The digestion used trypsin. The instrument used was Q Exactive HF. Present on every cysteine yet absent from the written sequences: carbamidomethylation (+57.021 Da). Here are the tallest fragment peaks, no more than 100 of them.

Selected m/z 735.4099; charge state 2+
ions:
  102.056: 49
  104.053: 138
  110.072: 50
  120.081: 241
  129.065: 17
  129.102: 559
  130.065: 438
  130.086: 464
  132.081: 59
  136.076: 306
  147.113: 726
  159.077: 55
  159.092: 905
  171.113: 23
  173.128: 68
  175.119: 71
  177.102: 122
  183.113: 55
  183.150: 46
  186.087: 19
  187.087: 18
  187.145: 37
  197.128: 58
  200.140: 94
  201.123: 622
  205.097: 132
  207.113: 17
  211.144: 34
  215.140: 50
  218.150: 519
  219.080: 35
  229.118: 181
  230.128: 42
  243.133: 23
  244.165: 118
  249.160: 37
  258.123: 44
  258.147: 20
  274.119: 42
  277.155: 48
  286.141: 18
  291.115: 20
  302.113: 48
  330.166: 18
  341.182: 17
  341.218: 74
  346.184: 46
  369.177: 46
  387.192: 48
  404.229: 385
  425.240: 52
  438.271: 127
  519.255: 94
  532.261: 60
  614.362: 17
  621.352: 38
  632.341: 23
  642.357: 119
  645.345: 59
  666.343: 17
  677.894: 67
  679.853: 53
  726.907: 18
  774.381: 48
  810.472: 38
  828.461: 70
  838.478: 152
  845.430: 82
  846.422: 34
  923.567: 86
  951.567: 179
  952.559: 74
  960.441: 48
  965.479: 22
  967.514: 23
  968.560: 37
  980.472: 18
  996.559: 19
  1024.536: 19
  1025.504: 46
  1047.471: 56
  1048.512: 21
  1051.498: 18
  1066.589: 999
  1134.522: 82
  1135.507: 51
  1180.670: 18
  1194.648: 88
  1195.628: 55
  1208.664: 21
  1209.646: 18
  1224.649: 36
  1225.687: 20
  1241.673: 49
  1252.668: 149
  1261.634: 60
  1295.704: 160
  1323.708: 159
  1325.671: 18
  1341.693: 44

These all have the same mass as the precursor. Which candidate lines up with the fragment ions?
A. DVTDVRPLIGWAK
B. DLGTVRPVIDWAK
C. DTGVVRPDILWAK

Option B. Matched fragment ions of the b and y series: 7 for A, 17 for B and 7 for C.

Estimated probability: 99%
Peak assignments: 147.113 [y1] | 218.150 [y2] | 404.229 [y3] | 519.255 [y4] | 632.341 [y5] | 828.461 [y7] | 621.352 [y11++] | 677.894 [y12++] | 229.118 [b2] | 286.141 [b3] | 387.192 [b4] | 642.357 [b6] | 838.478 [b8] | 951.567 [b9] | 1066.589 [b10] | 1252.668 [b11] | 1323.708 [b12] | 129.102 [y1-H2O] | 130.086 [y1-NH3] | 200.140 [y2-H2O] | 369.177 [b4-H2O] | 201.123 [a2] | 258.147 [a3] | 614.362 [a6] | 923.567 [a9] | 1295.704 [a12] | 159.077 [internal GT] | 171.113 [internal LG] | 197.128 [internal PV] | 230.128 [internal WA-CO] | 258.123 [internal WA] | 274.119 [internal DW-CO] | 302.113 [internal DW] | 425.240 [internal PVID] | 159.092 [W immonium]